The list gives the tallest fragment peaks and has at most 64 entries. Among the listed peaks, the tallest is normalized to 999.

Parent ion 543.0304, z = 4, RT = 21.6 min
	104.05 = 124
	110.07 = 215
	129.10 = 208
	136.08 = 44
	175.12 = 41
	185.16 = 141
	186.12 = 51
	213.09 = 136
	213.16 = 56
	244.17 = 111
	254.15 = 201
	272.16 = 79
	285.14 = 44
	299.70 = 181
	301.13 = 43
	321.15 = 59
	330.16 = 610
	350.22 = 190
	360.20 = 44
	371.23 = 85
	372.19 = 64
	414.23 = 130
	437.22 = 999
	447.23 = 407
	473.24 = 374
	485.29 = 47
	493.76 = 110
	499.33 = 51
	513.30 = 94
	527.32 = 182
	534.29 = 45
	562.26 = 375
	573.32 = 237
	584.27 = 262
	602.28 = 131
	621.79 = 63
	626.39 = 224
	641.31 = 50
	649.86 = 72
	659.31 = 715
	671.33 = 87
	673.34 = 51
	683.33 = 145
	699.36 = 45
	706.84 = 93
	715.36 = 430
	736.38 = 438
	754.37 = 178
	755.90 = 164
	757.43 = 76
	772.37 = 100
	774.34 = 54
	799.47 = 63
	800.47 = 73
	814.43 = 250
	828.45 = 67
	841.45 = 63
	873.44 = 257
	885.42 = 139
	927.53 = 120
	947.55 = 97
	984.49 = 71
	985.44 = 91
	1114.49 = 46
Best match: IGKDIVMAVKEGGPDPDSNAR
Estimated probability: 99%
Modified residues: none | Precursor error: +1.3 ppm | Backbone bonds with an ion: 15 of 20 | Protein's organism: Cellulophaga lytica | Neutral mass: 2168.092 Da
Annotation: 175.12 (y1), 360.20 (y3), 447.23 (y4), 562.26 (y5), 659.31 (y6), 330.16 (y6^2+), 774.34 (y7), 985.44 (y10), 1114.49 (y11), 621.79 (y12^2+), 671.33 (y13^2+), 706.84 (y14^2+), 772.37 (y15^2+), 414.23 (b4), 527.32 (b5), 626.39 (b6), 757.43 (b7), 828.45 (b8), 927.53 (b9), 649.86 (b13^2+), 755.90 (b15^2+), 641.31 (y6-18), 321.15 (y6-18^2+), 499.33 (a5), 800.47 (a8), 372.19 (int(KEGG)), 104.05 (M immonium)
Probable co-eluting peptide: GTLVLEPGDGK (2+), giving 272.16 (b3), 371.23 (b4), 473.24 (y5), 602.28 (y6), 715.36 (y7), 814.43 (y8)

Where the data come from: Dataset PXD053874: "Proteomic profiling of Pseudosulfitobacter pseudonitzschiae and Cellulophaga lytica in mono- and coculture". The study's record names Cellulophaga lytica and Pseudosulfitobacter pseudonitzschiae. The sample: material: cells from agar colonies; medium: RMAR agar (1.2% agar). The digesting enzyme was trypsin. Instrument used: Orbitrap Exploris 480. Fragmentation used: HCD.